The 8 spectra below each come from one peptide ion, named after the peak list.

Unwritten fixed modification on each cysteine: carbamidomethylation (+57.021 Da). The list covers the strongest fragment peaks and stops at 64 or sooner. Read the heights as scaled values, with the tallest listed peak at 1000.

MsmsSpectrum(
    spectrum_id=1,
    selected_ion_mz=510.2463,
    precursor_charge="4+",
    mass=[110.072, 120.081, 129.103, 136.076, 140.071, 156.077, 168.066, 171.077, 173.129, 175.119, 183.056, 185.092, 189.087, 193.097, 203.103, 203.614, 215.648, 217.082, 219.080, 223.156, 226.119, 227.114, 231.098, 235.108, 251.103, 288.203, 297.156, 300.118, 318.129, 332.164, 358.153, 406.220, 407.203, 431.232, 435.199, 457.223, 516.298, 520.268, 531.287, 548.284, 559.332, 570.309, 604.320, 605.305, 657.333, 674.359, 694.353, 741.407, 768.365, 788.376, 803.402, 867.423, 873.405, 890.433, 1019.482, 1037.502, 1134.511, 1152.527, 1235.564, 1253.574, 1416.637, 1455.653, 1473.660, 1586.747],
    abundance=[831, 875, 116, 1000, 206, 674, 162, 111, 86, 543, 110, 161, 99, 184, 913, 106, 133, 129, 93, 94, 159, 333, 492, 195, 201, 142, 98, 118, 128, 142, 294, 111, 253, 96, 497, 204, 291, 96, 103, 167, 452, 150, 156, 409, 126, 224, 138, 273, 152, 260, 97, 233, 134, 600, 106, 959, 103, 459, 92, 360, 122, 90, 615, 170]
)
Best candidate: QSVHIGYTDFSEDEVRR (high)
Chemical formula: C87H132N26O31 | Precursor mass error: +0.4 ppm | Bonds covered: 12 of 16
Ions assigned: 175.119 is y1, 215.648 is y3^2, 559.332 is y4, 674.359 is y5, 803.402 is y6, 890.433 is y7, 1037.502 is y8, 1152.527 is y9, 1253.574 is y10, 1416.637 is y11, 1473.660 is y12, 1586.747 is y13, 1235.564 is b11, 657.333 is y5-NH3, 873.405 is y7-NH3, 1019.482 is y8-H2O, 1134.511 is y9-H2O, 1455.653 is y12-H2O, 297.156 is b3-H2O, 435.199 is b4-NH3, 548.284 is b5-NH3, 604.320 is b6-H2O, 605.305 is b6-NH3, 768.365 is b7-NH3, 189.087 is int. TD-CO, 217.082 is int. TD, 235.108 is int. FS, 110.072 is immonium H, 120.081 is immonium F, 136.076 is immonium Y

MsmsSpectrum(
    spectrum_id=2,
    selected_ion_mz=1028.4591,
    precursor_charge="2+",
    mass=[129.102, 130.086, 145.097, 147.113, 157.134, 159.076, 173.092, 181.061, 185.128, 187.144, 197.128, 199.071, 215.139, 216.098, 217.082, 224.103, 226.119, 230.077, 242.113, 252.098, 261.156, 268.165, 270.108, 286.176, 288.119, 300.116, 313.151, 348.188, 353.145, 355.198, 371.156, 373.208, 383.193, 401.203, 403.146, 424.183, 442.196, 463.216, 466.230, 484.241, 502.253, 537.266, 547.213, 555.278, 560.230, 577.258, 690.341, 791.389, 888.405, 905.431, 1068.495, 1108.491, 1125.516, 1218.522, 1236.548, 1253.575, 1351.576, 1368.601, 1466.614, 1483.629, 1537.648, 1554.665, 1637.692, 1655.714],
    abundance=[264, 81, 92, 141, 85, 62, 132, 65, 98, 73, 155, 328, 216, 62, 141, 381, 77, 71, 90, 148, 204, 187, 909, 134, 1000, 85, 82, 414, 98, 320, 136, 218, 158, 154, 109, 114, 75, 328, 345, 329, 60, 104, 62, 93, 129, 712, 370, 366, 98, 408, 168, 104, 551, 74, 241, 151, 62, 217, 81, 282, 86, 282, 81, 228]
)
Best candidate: ESALTADDQGYNTLNDSNK (high)
Chemical formula: C83H130N24O37 | Precursor mass error: +0.4 ppm | Bonds covered: 17 of 18
Ions assigned: 147.113 is y1, 261.156 is y2, 348.188 is y3, 463.216 is y4, 577.258 is y5, 690.341 is y6, 791.389 is y7, 905.431 is y8, 1068.495 is y9, 1125.516 is y10, 1253.575 is y11, 1368.601 is y12, 1483.629 is y13, 1554.665 is y14, 1655.714 is y15, 217.082 is b2, 288.119 is b3, 401.203 is b4, 502.253 is b5, 129.102 is y1-H2O, 130.086 is y1-NH3, 560.230 is y5-NH3, 888.405 is y8-NH3, 1108.491 is y10-NH3, 1236.548 is y11-NH3, 1351.576 is y12-NH3, 1466.614 is y13-NH3, 1537.648 is y14-NH3, 1637.692 is y15-H2O, 199.071 is b2-H2O, 270.108 is b3-H2O, 383.193 is b4-H2O, 484.241 is b5-H2O, 555.278 is b6-H2O, 373.208 is a4, 145.097 is int. TA-CO, 157.134 is int. AL-CO, 159.076 is int. SA, 173.092 is int. TA, 185.128 is int. AL, 187.144 is int. LT-CO, 197.128 is int. LT-H2O, 215.139 is int. LT, 216.098 is int. NT, 230.077 is int. ND, 268.165 is int. ALT-H2O, 286.176 is int. ALT, 403.146 is int. TADD

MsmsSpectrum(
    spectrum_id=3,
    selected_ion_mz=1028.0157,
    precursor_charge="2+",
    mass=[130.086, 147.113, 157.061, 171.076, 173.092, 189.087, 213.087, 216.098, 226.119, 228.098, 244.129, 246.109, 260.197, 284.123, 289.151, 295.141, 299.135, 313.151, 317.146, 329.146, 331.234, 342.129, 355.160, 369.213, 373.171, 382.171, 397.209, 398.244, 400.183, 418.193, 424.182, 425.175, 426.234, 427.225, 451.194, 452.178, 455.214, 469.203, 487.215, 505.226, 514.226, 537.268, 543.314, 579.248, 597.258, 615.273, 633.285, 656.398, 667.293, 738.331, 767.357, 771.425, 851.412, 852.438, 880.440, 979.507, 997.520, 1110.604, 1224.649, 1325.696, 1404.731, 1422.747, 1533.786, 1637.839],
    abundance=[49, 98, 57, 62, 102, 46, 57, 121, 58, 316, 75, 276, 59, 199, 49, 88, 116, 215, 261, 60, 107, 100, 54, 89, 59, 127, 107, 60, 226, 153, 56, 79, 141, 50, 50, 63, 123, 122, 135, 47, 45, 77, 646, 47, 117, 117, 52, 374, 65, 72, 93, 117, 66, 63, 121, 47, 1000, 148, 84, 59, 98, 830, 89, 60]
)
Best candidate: SSAATSQPTNLPEDLPDAIK (high)
Chemical formula: C87H143N23O34 | Precursor mass error: +0.0 ppm | Bonds covered: 15 of 19
Ions assigned: 147.113 is y1, 260.197 is y2, 331.234 is y3, 543.314 is y5, 656.398 is y6, 771.425 is y7, 997.520 is y9, 1110.604 is y10, 1224.649 is y11, 1325.696 is y12, 1422.747 is y13, 1637.839 is y15, 246.109 is b3, 317.146 is b4, 418.193 is b5, 505.226 is b6, 633.285 is b7, 130.086 is y1-NH3, 979.507 is y9-H2O, 1404.731 is y13-H2O, 1533.786 is y14-NH3, 157.061 is b2-H2O, 228.098 is b3-H2O, 299.135 is b4-H2O, 400.183 is b5-H2O, 487.215 is b6-H2O, 615.273 is b7-H2O, 289.151 is a4, 171.076 is int. TS-H2O, 173.092 is int. AT, 189.087 is int. TS, 213.087 is int. PD, 216.098 is int. SQ, 226.119 is int. QP, 244.129 is int. AAT, 284.123 is int. PDA, 295.141 is int. SQP-H2O, 313.151 is int. SQP, 342.129 is int. PED, 397.209 is int. LPDA, 426.234 is int. PTNL, 455.214 is int. LPED, 667.293 is int. PEDLPD

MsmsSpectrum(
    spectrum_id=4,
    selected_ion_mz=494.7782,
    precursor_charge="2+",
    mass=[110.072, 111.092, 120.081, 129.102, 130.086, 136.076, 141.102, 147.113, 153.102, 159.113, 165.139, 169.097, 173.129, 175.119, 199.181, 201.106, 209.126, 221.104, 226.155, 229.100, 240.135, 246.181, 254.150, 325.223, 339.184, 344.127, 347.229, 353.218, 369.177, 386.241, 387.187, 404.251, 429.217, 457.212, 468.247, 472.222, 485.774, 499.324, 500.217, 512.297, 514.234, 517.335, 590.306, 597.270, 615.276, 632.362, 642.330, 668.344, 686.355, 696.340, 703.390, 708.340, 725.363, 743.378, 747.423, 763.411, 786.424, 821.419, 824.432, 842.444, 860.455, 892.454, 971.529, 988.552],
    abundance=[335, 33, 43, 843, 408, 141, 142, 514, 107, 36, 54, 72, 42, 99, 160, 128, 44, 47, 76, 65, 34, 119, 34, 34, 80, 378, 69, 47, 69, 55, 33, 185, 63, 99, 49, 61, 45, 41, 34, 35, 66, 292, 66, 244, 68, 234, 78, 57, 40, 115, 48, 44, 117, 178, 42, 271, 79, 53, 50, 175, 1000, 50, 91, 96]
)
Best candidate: KPMDLGTVK (high)
Chemical formula: C43H77N11O13S | Precursor mass error: -0.5 ppm | Bonds covered: 8 of 8
Ions assigned: 147.113 is y1, 246.181 is y2, 347.229 is y3, 404.251 is y4, 517.335 is y5, 632.362 is y6, 860.455 is y8, 226.155 is b2, 472.222 is b4, 642.330 is b6, 743.378 is b7, 842.444 is b8, 129.102 is y1-H2O, 130.086 is y1-NH3, 386.241 is y4-H2O, 499.324 is y5-H2O, 209.126 is b2-NH3, 339.184 is b3-H2O, 725.363 is b7-H2O, 824.432 is b8-H2O, 485.774 is prec-H2O^2, 988.552 is prec, 201.106 is int. PM-CO, 229.100 is int. PM, 344.127 is int. PMD, 387.187 is int. DLGT, 457.212 is int. PMDL, 514.234 is int. PMDLG

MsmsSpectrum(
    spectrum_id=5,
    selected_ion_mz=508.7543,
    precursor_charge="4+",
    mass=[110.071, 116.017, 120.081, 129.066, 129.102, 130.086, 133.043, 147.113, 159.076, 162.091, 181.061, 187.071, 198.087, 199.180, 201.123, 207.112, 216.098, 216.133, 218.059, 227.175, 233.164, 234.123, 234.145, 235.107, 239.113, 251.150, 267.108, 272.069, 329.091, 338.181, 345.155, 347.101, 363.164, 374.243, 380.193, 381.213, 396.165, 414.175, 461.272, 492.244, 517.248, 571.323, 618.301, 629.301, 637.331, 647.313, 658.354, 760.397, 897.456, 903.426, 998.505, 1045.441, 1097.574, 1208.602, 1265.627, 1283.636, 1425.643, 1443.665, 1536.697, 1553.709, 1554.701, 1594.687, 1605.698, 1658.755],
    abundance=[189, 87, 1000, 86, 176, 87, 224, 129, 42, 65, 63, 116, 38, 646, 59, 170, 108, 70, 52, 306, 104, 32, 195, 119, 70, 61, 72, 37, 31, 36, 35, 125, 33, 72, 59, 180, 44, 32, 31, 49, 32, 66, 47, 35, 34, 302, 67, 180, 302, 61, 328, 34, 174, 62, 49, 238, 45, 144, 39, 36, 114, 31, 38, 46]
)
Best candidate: LLFSQCGEVTHIHEFSK (high)
Chemical formula: C91H138N24O27S | Precursor mass error: -0.1 ppm | Bonds covered: 13 of 16
Ions assigned: 147.113 is y1, 234.145 is y2, 381.213 is y3, 647.313 is y5, 760.397 is y6, 897.456 is y7, 998.505 is y8, 1097.574 is y9, 1283.636 is y11, 1443.665 is y12, 1658.755 is y14, 227.175 is b2, 374.243 is b3, 461.272 is b4, 629.301 is b16^3, 129.102 is y1-H2O, 130.086 is y1-NH3, 216.133 is y2-H2O, 492.244 is y4-H2O, 1208.602 is y10-H2O, 1265.627 is y11-H2O, 1425.643 is y12-H2O, 1553.709 is y13-H2O, 1554.701 is y13-NH3, 571.323 is b5-H2O, 199.180 is a2, 159.076 is int. GE-CO, 187.071 is int. GE, 198.087 is int. SQ-H2O, 201.123 is int. VT, 207.112 is int. FS-CO, 216.098 is int. SQ, 218.059 is int. CG, 235.107 is int. FS, 239.113 is int. TH, 251.150 is int. HI, 267.108 is int. HE, 329.091 is int. CGE-H2O, 338.181 is int. VTH, 345.155 is int. FSQ-H2O, 347.101 is int. CGE, 363.164 is int. FSQ, 380.193 is int. IHE, 396.165 is int. HEF-H2O, 414.175 is int. HEF, 517.248 is int. HIHE, 110.071 is immonium H, 120.081 is immonium F, 133.043 is immonium C(cam)

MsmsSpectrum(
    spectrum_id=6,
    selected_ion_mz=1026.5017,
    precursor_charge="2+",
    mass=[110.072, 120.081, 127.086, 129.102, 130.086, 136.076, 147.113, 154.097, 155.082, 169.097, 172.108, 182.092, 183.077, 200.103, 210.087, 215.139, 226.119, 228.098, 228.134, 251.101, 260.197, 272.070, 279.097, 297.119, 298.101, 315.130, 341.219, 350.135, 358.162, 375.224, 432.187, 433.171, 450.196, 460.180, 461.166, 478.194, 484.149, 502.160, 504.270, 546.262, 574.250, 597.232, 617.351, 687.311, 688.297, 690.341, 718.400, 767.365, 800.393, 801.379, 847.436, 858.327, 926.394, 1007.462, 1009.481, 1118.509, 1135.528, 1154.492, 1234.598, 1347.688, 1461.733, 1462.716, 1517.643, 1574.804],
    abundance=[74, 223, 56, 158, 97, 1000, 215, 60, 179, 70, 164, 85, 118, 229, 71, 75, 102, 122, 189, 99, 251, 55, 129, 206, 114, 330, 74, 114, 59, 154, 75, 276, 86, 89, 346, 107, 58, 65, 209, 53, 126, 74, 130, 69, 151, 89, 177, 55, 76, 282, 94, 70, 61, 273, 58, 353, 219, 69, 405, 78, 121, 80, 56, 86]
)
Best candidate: QADYLNLVQCETLEDLK (high)
Chemical formula: C88H142N22O32S | Precursor mass error: +0.4 ppm | Bonds covered: 15 of 16
Ions assigned: 147.113 is y1, 260.197 is y2, 375.224 is y3, 504.270 is y4, 617.351 is y5, 718.400 is y6, 847.436 is y7, 1007.462 is y8, 1135.528 is y9, 1234.598 is y10, 1347.688 is y11, 1461.733 is y12, 1574.804 is y13, 200.103 is b2, 315.130 is b3, 478.194 is b4, 129.102 is y1-H2O, 130.086 is y1-NH3, 1118.509 is y9-NH3, 182.092 is b2-H2O, 183.077 is b2-NH3, 297.119 is b3-H2O, 298.101 is b3-NH3, 460.180 is b4-H2O, 461.166 is b4-NH3, 574.250 is b5-NH3, 687.311 is b6-H2O, 688.297 is b6-NH3, 800.393 is b7-H2O, 801.379 is b7-NH3, 172.108 is a2, 450.196 is a4, 215.139 is int. TL, 228.134 is int. LN, 251.101 is int. DY-CO, 279.097 is int. DY, 341.219 is int. LNL, 350.135 is int. ADY, 358.162 is int. LED, 136.076 is immonium Y

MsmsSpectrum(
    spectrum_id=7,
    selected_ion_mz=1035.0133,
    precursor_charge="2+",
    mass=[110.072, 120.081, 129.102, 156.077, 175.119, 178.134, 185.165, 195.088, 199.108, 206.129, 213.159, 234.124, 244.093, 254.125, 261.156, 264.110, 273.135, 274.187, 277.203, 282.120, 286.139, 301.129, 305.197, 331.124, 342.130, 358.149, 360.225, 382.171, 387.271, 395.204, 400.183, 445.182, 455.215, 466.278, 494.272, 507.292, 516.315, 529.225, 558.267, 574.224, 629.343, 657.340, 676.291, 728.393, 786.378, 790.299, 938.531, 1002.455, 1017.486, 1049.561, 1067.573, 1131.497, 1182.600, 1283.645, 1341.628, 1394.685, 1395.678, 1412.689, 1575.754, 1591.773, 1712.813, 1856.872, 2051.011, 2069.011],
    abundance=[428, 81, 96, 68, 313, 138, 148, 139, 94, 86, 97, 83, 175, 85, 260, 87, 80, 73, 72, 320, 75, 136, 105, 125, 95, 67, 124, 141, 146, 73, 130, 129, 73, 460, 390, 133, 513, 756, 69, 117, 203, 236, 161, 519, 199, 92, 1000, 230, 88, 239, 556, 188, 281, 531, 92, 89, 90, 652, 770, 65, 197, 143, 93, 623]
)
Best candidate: LVSGHYETDEPLPDEIVR (high)
Chemical formula: C91H141N23O32 | Precursor mass error: +0.4 ppm | Bonds covered: 13 of 17
Ions assigned: 175.119 is y1, 274.187 is y2, 387.271 is y3, 516.315 is y4, 728.393 is y6, 938.531 is y8, 1067.573 is y9, 1182.600 is y10, 1283.645 is y11, 1412.689 is y12, 1575.754 is y13, 1712.813 is y14, 1856.872 is y16, 213.159 is b2, 494.272 is b5, 657.340 is b6, 786.378 is b7, 1002.455 is b9, 1131.497 is b10, 1341.628 is b12, 1049.561 is y9-H2O, 1394.685 is y12-H2O, 185.165 is a2, 466.278 is a5, 629.343 is a6, 2069.011 is prec, 195.088 is int. GH, 264.110 is int. SGH-H2O, 273.135 is int. HY-CO, 282.120 is int. SGH, 301.129 is int. HY, 342.130 is int. DEP, 358.149 is int. GHY, 445.182 is int. SGHY, 455.215 is int. DEPL, 110.072 is immonium H, 1395.678 is y12-H2O isotope

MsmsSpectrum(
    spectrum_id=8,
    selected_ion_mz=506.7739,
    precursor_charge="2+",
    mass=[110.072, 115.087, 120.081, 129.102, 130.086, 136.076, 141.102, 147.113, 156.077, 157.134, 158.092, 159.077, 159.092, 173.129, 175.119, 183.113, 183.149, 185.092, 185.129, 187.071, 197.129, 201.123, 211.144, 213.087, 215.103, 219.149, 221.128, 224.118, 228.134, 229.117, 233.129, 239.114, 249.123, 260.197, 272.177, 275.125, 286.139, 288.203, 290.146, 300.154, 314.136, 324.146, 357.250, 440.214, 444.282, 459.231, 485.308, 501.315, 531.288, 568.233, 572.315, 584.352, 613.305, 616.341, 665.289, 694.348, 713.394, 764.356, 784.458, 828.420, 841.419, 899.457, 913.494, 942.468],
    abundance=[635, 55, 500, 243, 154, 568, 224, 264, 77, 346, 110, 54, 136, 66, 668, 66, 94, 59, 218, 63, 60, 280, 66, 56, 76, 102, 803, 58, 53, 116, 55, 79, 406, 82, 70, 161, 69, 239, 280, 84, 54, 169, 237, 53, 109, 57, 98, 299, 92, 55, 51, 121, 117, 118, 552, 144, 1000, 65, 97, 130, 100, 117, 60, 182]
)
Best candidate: IADPDNLVR (high)
Chemical formula: C43H73N13O15 | Precursor mass error: -1.6 ppm | Bonds covered: 6 of 8
Ions assigned: 175.119 is y1, 501.315 is y4, 616.341 is y5, 713.394 is y6, 828.420 is y7, 899.457 is y8, 185.129 is b2, 300.154 is b3, 158.092 is y1-NH3, 157.134 is a2, 440.214 is int. PDNL

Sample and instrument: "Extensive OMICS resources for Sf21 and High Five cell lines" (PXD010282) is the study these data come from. The study's record names Spodoptera frugiperda and Trichoplusia ni. Protein cleavage by trypsin. Fragments with a clear isotope pattern were recalculated as singly charged ions.